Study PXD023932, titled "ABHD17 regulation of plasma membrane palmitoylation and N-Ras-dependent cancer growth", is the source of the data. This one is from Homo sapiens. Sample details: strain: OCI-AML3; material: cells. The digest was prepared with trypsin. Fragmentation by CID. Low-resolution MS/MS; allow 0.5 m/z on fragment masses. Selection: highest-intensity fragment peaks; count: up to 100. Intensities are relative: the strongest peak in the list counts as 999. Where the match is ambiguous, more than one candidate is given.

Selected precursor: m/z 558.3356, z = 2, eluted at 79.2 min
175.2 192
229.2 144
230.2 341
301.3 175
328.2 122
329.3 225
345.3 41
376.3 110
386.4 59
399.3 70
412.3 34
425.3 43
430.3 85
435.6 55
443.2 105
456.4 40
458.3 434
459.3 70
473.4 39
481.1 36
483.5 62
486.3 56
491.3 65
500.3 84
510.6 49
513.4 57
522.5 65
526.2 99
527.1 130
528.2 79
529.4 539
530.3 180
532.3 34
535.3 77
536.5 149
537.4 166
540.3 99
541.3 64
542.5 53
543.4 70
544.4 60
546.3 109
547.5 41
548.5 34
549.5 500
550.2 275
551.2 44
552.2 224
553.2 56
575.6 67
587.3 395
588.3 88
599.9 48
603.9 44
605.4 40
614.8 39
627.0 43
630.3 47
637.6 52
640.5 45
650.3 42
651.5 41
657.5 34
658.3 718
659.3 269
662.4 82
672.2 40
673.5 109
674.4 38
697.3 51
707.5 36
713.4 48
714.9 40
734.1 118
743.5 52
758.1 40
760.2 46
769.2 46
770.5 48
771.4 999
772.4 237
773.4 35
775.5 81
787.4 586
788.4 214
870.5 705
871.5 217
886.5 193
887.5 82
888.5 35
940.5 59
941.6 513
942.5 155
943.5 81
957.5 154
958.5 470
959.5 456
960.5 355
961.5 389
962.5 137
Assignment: [TMT6plex]-VEEAIVAR, probability 99%
Chemical formula: C46[13C]4H87N12[15N]O15
Theoretical neutral mass: 1114.6549 Da
Matched intensity: 51%
Cleavages seen: 6 of 7
Source protein: Ribosome biogenesis regulatory protein homolog (RRS1, Q15050)
Location: 84-91
Organism: Homo sapiens
Observed mass: 1114.657 Da
Order not fixed by the main ion series: A4-I5
Ion assignments: {"175.2": "y1", "301.3": "a1", "328.2": "y3-NH3", "329.3": "b1", "345.3": "y3", "430.3": "a2", "458.3": "y4 or b2", "529.4": "y5", "530.3": "y5+i", "549.5": "parent-H2O(2+)", "587.3": "b3", "588.3": "b3+i", "658.3": "y6", "659.3": "y6+i", "770.5": "y7-NH3", "771.4": "b5", "772.4": "b5+i", "787.4": "y7", "788.4": "y7+i", "870.5": "b6", "871.5": "b6+i", "941.6": "b7", "942.5": "b7+i"}